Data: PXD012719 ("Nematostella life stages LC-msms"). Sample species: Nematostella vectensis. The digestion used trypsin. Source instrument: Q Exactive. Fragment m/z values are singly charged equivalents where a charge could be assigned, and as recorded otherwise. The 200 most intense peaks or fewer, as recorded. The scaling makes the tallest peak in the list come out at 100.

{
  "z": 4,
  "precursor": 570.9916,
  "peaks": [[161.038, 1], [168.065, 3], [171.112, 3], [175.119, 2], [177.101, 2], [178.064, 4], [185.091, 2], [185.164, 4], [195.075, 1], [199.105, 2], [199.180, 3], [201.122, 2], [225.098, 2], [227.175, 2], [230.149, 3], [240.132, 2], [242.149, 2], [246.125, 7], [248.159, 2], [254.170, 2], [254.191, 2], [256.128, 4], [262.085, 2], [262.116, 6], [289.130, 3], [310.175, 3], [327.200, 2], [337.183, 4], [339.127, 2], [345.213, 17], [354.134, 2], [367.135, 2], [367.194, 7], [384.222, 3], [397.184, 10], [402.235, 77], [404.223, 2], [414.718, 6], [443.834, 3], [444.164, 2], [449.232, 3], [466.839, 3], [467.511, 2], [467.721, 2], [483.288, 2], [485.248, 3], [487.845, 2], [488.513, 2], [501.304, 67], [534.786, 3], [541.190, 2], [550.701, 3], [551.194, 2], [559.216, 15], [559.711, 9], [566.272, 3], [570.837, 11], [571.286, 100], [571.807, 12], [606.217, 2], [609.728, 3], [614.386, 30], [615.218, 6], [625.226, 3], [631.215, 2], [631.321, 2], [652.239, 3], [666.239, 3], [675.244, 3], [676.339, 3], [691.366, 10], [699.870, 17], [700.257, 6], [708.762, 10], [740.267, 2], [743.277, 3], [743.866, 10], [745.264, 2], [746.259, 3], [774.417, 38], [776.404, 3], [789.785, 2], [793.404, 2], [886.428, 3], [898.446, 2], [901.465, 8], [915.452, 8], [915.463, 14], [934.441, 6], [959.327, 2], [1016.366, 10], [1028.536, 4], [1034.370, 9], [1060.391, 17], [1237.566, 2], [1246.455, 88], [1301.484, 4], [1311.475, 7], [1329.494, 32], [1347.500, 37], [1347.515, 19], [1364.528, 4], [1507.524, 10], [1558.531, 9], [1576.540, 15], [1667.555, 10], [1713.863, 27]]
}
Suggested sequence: C[+57.0215]KDGSHC[+57.0215]NTGETC[+57.0215]C[+57.0215]LVGPTK
Estimated confidence: almost certain, 99%
Mods: carbamidomethylation on C1, carbamidomethylation on C7, carbamidomethylation on C13 and carbamidomethylation on C14 | Elemental formula: C88H145N29O34S4 | Calculated mass: 2279.9392 Da | Error: -0.8 ppm | Intensity explained: 50% | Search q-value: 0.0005 | Protein: Granulins domain-containing protein (NEMVEDRAFT_v1g223674, A7T870) | Location: 86-105 | Neutral mass: 2279.937 Da | Order not fixed by the main ion series: C1-K2, D3-N8, T19-K20
Identified fragments: 248.159: y2, 345.213: y3, 402.235: y4, 501.304: y5, 614.386: y6, 774.417: y7, 934.441: y8, 467.721: y8 2+, 289.130: b2, 959.327: b8, 1060.391: b9, 354.134: b9 3+, 559.216: b10 2+, 1246.455: b11, 1347.500: b12, 1507.524: b13, 1667.555: b14, 230.149: y2-H2O, 327.200: y3-H2O, 384.222: y4-H2O, 483.288: y5-H2O, 242.149: y5-H2O 2+, 550.701: b10-NH3 2+, 615.218: b11-NH3 2+, 1329.494: b12-H2O, 745.264: b13-H2O 2+, 225.098: internal-SH, 256.128: internal-GPT, 262.085: internal-TC[+57.0215]